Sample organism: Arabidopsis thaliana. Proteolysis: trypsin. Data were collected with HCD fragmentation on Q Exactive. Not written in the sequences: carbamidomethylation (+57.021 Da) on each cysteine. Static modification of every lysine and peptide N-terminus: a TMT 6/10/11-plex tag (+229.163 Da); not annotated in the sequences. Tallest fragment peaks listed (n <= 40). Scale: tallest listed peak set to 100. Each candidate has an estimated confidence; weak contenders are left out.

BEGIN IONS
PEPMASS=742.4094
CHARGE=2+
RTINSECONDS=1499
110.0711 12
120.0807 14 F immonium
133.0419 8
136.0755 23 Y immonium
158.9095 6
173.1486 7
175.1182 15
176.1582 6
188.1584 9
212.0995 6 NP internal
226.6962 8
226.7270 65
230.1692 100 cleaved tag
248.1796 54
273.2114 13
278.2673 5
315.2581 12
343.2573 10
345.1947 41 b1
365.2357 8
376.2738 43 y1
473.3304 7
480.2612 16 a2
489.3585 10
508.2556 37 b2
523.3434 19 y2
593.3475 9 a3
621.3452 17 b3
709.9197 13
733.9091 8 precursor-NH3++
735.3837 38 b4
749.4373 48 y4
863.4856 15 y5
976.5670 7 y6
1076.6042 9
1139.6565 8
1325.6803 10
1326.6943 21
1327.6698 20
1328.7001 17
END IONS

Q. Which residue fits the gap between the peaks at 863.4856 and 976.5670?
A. The peaks are 113.0814 apart, matching leucine or isoleucine (L/I) with residue mass 113.0841.

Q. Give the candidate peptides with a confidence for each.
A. DYINPEFK, 0.99